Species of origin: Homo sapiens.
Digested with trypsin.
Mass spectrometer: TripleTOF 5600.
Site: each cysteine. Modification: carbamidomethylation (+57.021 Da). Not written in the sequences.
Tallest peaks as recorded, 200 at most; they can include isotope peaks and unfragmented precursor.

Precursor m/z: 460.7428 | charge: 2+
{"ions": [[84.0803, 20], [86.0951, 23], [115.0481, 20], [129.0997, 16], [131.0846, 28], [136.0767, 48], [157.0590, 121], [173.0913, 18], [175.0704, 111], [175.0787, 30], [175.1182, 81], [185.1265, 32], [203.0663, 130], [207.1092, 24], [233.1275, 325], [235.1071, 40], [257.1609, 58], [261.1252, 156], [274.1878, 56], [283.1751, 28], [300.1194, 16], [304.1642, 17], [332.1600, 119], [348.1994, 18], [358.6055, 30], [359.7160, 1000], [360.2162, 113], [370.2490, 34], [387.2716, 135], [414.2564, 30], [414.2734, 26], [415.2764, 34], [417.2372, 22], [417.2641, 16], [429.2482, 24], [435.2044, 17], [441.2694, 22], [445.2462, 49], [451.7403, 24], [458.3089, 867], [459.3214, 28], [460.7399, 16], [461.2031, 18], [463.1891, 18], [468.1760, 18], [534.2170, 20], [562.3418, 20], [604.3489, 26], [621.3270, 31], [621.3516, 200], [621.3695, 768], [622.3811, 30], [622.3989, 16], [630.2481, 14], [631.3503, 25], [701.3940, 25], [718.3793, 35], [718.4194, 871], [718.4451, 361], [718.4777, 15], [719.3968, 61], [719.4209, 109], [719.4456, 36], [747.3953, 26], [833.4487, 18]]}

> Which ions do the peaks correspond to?
175.1182	y1 +R
274.1878	y2 +V
387.2716	y3 +L
458.3089	y4 +A
621.3695	y5 +Y
718.4194	y6 +P
359.7160	y6²⁺
833.4487	y7 +D
417.2372	y7²⁺
203.0663	b2 +SD
300.1194	b3 +P
463.1891	b4 +Y
534.2170	b5 +A
257.1609	y2-NH3
370.2490	y3-NH3
604.3489	y5-NH3
701.3940	y6-NH3
175.0704	a2
451.7403	precursor-H2O²⁺
185.1265	internal-AL
233.1275	internal-PY-CO
235.1071	internal-YA
261.1252	internal-PY
332.1600	internal-PYA
445.2462	internal-PYAL
86.0951	immonium L/I
136.0767	immonium Y
360.2162	y6²⁺ isotope

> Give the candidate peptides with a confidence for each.
SDPYALVR - very high

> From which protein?
Extended synaptotagmin-1 (ESYT1, Q9BSJ8), residues 356 to 363.

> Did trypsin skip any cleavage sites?
No.

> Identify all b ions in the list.
b2, b3, b4 and b5.